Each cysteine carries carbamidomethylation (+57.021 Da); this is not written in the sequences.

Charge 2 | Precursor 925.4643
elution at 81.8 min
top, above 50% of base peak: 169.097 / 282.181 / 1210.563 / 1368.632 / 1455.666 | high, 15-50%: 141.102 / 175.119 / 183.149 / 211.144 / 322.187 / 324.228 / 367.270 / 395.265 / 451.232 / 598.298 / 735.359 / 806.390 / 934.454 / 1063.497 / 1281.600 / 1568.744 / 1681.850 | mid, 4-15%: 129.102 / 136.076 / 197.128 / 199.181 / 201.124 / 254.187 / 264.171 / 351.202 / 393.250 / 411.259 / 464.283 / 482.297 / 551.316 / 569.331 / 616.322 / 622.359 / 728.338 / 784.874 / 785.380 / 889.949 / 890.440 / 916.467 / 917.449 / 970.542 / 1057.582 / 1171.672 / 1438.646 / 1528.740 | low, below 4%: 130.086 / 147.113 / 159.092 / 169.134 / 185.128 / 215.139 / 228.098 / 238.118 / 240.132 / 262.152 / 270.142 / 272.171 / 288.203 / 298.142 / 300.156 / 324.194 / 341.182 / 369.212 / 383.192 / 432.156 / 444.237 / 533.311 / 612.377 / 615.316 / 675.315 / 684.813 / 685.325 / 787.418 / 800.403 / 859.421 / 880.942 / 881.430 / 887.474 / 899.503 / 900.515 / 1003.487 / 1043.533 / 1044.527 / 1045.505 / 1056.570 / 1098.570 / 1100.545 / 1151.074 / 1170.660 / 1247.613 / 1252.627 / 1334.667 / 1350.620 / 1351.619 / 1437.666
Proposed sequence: APLLSSAFEQAHFEFR (99%)
Modifications: none | Molecular formula: C86H124N22O24 | Monoisotopic mass: 1848.9159 Da | Share of listed intensity explained: 82% | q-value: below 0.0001 | Protein's organism: Myxococcus xanthus
Explained peaks:
- 1455.666: y12
- 282.181: b3
- 169.097: b2
- 1368.632: y11
- 1210.563: y9
- 1281.600: y10
- 322.187: y2
- 395.265: b4
- 1568.744: y13
- 598.298: y4
- 211.144: int PL
- 324.228: int PLL
- 141.102: a2
- 1063.497: y8
- 735.359: y5
- 367.270: a4
- 175.119: y1
- 934.454: y7
- 183.149: int PL-CO
- 806.390: y6
- 1681.850: y14
- 451.232: y3
- 264.171: b3-H2O
- 916.467: b9
- 785.380: y13 2+ M+1
- 201.124: int LS
- 889.949: y15 2+
- 1438.646: y12-NH3
- 784.874: y13 2+
- 482.297: b5
- 464.283: b5-H2O
- 254.187: a3
- 411.259: int PLLS
- 551.316: b6-H2O
- 569.331: b6
- 728.338: y12 2+
- 622.359: b7-H2O
- 1528.740: b14
- 1437.666: y12-H2O
- 1252.627: b12
- 1044.527: b10
- 1351.619: y11-NH3
- 1350.620: y11-H2O
- 684.813: y11 2+
- 881.430: y15-NH3 2+
- 880.942: y15-H2O 2+

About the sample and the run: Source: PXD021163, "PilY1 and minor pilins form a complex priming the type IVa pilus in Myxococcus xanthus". The sample analysed here came from Myxococcus xanthus DK 1622. Conditions of this sample: strain: DK1622 derivative. enzyme=trypsin. The instrument in this experiment was Q Exactive.